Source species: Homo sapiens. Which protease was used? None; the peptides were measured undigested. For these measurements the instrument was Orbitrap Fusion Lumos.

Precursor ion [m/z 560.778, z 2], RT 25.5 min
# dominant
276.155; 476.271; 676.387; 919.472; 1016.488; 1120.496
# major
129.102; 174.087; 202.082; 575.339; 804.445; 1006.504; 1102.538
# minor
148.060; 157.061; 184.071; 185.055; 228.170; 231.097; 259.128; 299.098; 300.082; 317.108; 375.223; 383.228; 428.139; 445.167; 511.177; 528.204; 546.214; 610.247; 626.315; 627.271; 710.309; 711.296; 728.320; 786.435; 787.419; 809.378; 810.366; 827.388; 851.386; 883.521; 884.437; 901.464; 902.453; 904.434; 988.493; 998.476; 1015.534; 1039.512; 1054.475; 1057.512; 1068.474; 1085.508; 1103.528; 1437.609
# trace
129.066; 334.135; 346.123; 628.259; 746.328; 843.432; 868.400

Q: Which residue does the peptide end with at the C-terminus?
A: Glutamate, E.

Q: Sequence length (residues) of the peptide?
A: A total of 10 residues.

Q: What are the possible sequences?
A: NSDQTVTVKE [0.99]

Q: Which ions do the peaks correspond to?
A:
ion	m/z
y1	148.06
y2	276.16
y3	375.22
y4	476.27
y5	575.34
y6	676.39
y7	804.45
y8	919.47
y9	1006.50
b2	202.08
b3	317.11
b4	445.17
b5	546.21
b7	746.33
y2-NH3	259.13
y7-H2O	786.44
y7-NH3	787.42
y8-H2O	901.46
y8-NH3	902.45
y9-H2O	988.49
b2-H2O	184.07
b2-NH3	185.06
b3-H2O	299.10
b3-NH3	300.08
b4-NH3	428.14
b5-H2O	528.20
b6-H2O	627.27
b6-NH3	628.26
b7-H2O	728.32
b8-H2O	827.39
a2	174.09
int. VK	228.17

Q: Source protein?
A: Brain acid soluble protein 1 (BASP1, P80723), residues 218 to 227.

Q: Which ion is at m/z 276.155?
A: You are looking at y2 at m/z 276.155, which corresponds to the last 2 residues (KE), charge 1+.

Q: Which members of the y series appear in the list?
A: y1, y2, y3, y4, y5, y6, y7, y8 and y9.